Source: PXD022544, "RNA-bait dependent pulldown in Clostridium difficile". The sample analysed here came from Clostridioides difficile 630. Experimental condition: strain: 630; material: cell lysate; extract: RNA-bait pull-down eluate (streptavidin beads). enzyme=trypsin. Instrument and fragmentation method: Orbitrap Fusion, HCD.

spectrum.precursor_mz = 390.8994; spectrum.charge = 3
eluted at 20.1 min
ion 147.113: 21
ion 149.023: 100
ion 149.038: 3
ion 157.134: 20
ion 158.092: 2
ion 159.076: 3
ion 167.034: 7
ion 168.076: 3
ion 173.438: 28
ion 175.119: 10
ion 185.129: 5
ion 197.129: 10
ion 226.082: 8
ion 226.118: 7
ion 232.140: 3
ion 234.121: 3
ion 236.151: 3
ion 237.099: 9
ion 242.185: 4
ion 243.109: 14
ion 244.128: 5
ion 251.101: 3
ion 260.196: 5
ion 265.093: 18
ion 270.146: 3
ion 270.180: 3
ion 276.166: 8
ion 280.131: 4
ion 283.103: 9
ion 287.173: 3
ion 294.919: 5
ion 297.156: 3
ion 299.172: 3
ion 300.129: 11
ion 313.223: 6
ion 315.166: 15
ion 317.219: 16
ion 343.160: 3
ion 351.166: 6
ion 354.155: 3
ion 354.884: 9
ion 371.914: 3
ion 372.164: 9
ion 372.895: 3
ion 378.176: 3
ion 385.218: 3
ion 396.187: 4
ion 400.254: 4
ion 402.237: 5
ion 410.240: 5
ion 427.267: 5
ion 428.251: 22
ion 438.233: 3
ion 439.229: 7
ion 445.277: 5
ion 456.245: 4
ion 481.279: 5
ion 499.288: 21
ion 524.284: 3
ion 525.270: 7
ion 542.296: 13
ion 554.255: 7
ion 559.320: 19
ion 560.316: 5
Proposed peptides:
- AIKN[Deamidated]AINQGIK - 0.98
Modifications: deamidation on N4 | Formula: C51H91N15O16 | Theoretical neutral mass: 1169.6768 Da | Precursor error: -0.4 ppm | Explained intensity: 36% | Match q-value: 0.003 | Species: Clostridioides difficile | Neutral mass: 1169.676 Da | Stretches of unproven order: A1-I2
Peak assignments: 147.113 [y1]; 260.196 [y2]; 317.219 [y3]; 445.277 [y4]; 559.320 [y5]; 185.129 [b2]; 313.223 [b3]; 428.251 [b4]; 499.288 [b5]; 242.185 [y2-H2O]; 427.267 [y4-H2O]; 542.296 [y5-NH3]; 410.240 [b4-H2O]; 481.279 [b5-H2O]; 157.134 [a2]; 400.254 [a4]; 299.172 [internal-AIN]; 300.129 [internal-NQG]; 315.166 [internal-KN[Deamidated]A]